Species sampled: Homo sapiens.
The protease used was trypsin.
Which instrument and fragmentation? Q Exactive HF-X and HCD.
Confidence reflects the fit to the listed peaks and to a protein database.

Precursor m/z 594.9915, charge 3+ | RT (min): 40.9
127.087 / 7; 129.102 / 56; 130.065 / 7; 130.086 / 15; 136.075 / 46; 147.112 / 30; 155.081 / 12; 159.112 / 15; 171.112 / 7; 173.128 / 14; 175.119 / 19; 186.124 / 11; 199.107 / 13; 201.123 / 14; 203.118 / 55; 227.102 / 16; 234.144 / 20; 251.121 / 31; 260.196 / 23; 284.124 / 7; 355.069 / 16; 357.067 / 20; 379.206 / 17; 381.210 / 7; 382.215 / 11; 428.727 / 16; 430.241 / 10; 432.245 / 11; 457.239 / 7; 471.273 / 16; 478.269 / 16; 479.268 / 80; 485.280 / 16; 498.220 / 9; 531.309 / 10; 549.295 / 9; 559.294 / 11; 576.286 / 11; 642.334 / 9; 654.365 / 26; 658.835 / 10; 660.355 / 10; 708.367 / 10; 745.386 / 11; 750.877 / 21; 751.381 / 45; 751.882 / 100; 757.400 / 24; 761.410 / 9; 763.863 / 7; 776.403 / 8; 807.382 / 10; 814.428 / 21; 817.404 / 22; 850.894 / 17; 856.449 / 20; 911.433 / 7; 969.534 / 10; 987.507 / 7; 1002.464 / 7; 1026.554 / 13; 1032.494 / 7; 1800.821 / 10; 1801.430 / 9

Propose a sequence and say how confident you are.
IKREVDDLGPEVGDIK (confidence 99%)

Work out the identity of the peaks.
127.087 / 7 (n/a); 129.102 / 56 (y1-H2O); 130.065 / 7 (n/a); 130.086 / 15 (y1-NH3); 136.075 / 46 (n/a); 147.112 / 30 (y1); 155.081 / 12 (n/a); 159.112 / 15 (n/a); 171.112 / 7 (n/a); 173.128 / 14 (n/a); 175.119 / 19 (n/a); 186.124 / 11 (n/a); 199.107 / 13 (n/a); 201.123 / 14 (n/a); 203.118 / 55 (n/a); 227.102 / 16 (n/a); 234.144 / 20 (n/a); 251.121 / 31 (n/a); 260.196 / 23 (y2); 284.124 / 7 (internal-GPE); 355.069 / 16 (n/a); 357.067 / 20 (n/a); 379.206 / 17 (y7^2); 381.210 / 7 (n/a); 382.215 / 11 (n/a); 428.727 / 16 (b7^2); 430.241 / 10 (n/a); 432.245 / 11 (y4); 457.239 / 7 (n/a); 471.273 / 16 (n/a); 478.269 / 16 (n/a); 479.268 / 80 (n/a); 485.280 / 16 (n/a); 498.220 / 9 (internal-PEVGD); 531.309 / 10 (y5); 549.295 / 9 (n/a); 559.294 / 11 (n/a); 576.286 / 11 (n/a); 642.334 / 9 (n/a); 654.365 / 26 (n/a); 658.835 / 10 (n/a); 660.355 / 10 (y6); 708.367 / 10 (n/a); 745.386 / 11 (n/a); 750.877 / 21 (n/a); 751.381 / 45 (n/a); 751.882 / 100 (n/a); 757.400 / 24 (y7); 761.410 / 9 (n/a); 763.863 / 7 (n/a); 776.403 / 8 (n/a); 807.382 / 10 (n/a); 814.428 / 21 (y8); 817.404 / 22 (n/a); 850.894 / 17 (n/a); 856.449 / 20 (b7); 911.433 / 7 (n/a); 969.534 / 10 (b8); 987.507 / 7 (n/a); 1002.464 / 7 (n/a); 1026.554 / 13 (b9); 1032.494 / 7 (n/a); 1800.821 / 10 (n/a); 1801.430 / 9 (n/a)

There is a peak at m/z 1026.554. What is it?
Ion b9 is the peak at m/z 1026.554: the first 9 residues (IKREVDDLG), charge 1+.

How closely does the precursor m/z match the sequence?
m/z (calc) = 594.9914; error = +0.2 ppm.

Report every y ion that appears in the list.
y1, y2, y4, y5, y6, y7 and y8.

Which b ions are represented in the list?
b7, b8 and b9.